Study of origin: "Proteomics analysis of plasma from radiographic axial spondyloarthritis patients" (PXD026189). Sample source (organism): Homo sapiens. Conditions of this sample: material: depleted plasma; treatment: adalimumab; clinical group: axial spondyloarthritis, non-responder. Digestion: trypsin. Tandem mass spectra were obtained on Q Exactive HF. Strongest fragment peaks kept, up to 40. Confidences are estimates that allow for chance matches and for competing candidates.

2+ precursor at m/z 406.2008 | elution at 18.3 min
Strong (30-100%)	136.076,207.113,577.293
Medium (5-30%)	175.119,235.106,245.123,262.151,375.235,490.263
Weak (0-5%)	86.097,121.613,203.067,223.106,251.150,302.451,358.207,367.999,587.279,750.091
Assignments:
y1 +R: 175.119
y2 +S: 262.151
y3 +L: 375.235
y4 +D: 490.263
y5 +S: 577.293
b2 +AY: 235.106
y2-NH3: 245.123
y3-NH3: 358.207
a2: 207.113
internal SD: 203.067
L/I immonium: 86.097
Y immonium: 136.076
Assignment: AYSDLSR
Confidence in the match: secure
Modified residues: none
Formula: C34H54N10O13
Mass error: -0.2 ppm
Cleavages seen: 5 of 6
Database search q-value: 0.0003
Observed mass: 810.387 Da